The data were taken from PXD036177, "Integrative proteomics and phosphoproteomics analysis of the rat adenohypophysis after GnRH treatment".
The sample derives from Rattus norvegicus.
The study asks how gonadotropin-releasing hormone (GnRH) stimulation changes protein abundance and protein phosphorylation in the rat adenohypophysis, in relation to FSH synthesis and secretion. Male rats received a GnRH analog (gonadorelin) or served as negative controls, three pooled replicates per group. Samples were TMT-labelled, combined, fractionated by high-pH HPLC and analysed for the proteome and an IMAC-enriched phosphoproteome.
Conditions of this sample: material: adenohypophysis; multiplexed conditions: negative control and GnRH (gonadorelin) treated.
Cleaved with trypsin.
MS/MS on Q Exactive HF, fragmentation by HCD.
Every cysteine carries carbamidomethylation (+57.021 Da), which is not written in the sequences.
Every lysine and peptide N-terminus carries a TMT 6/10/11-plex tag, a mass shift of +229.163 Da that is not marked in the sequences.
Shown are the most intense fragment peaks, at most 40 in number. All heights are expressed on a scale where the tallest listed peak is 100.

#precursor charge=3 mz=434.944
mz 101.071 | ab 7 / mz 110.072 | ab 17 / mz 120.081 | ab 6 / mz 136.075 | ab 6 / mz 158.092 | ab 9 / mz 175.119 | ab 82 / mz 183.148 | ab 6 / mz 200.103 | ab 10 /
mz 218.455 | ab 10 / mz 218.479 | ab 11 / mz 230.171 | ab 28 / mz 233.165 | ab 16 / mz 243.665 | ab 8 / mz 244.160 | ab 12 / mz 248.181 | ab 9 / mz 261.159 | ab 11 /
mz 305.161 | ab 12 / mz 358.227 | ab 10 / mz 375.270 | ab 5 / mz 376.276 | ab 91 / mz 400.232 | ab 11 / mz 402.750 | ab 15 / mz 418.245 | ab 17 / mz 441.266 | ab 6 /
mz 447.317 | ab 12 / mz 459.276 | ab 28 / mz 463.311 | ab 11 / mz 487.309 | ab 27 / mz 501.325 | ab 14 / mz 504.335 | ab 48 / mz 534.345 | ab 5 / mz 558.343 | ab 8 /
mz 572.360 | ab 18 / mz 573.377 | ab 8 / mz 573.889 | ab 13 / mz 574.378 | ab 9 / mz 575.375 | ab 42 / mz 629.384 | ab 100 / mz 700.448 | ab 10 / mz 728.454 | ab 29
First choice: QTLGVAQK
Conf.: near certain
Mods: only the fixed ones
Chemical formula: C52[13C]8H105N13[15N]2O16
Monoisotopic mass: 1301.8073 Da
Intensity explained: 58%
Bond coverage: 7 of 7
Protein's organism: Rattus norvegicus
Residues the ladder does not order: none
Peak identities:
101.071: Imm-Q
200.103: internal AQ
230.171: whole tag
244.160: y_2-NH3(2+)
358.227: b_1
376.276: y_1
441.266: b_2-H2O
459.276: b_2
487.309: y_2-NH3
504.335: y_2
558.343: y_3-NH3
572.360: b_3
575.375: y_3
629.384: b_4
728.454: b_5